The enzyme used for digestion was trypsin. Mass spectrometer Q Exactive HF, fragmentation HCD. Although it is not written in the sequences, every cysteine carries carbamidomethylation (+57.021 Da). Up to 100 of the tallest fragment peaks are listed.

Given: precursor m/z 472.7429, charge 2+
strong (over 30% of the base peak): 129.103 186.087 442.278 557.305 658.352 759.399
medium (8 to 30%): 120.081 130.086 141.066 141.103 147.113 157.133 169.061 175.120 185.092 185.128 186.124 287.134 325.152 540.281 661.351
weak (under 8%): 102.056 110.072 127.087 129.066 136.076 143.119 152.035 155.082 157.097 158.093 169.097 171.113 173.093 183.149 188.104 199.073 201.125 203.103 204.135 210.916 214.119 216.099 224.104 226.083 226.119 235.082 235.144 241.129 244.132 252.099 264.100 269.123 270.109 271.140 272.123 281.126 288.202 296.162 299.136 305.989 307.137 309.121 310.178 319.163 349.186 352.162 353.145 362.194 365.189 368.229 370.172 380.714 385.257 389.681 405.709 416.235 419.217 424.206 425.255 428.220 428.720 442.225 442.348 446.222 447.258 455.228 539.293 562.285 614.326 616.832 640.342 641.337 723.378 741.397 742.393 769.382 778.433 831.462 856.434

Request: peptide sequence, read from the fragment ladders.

Precursor m/z = 472.7429, charge = 2+, neutral mass = 943.471 Da.

y ladder as read from the C-terminus, with water plus a proton (19.018) as the base:
y1 175.120: +156.102 = R
y2 288.202: +113.082 = L/I
y3 385.257: +97.055 = P
y4 442.278: +57.021 = G
y5 557.305: +115.027 = maybe D
y6 658.352: +101.047 = T
y7 759.399: +101.047 = T
Remaining mass between the last y ion and MH+: 185.08 = a gap (could be A + N, or G + Q, in either order)

Starting from a proton (1.007), the b series reads from the N-terminus:
b2 186.087: +185.080 = a gap (could be A + N, or G + Q, in either order)
b3 287.134: +101.047 = T

That gives (185.080 Da)TT(115.027 Da)GPLR; these steps do not settle the rest. Read L as L or I.

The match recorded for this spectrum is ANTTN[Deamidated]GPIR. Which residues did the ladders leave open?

185.080 Da is AN, whose residues add up to 185.080.
115.027 Da is N[Deamidated], whose residues add up to 115.027.
Its calculated mass is 943.472 Da, and the precursor gives 943.471.

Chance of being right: 99%
Fragment assignments:
y1 175.12
y2 288.20
y3 385.26
y4 442.28
y5 557.31
y6 658.35
y7 759.40
b2 186.09
b3 287.13
y3-17 368.23
y4-17 425.26
y5-17 540.28
y6-18 640.34
y7-18 741.40
y8-18^2+ 428.22
b2-17 169.06
b3-18 269.12
b3-17 270.11
b4-18 370.17
a2 158.09
int. GP-28 127.09
int. GP 155.08
int. TT-18 185.09
int. NT-28 188.10
int. TT 203.10
int. NT 216.10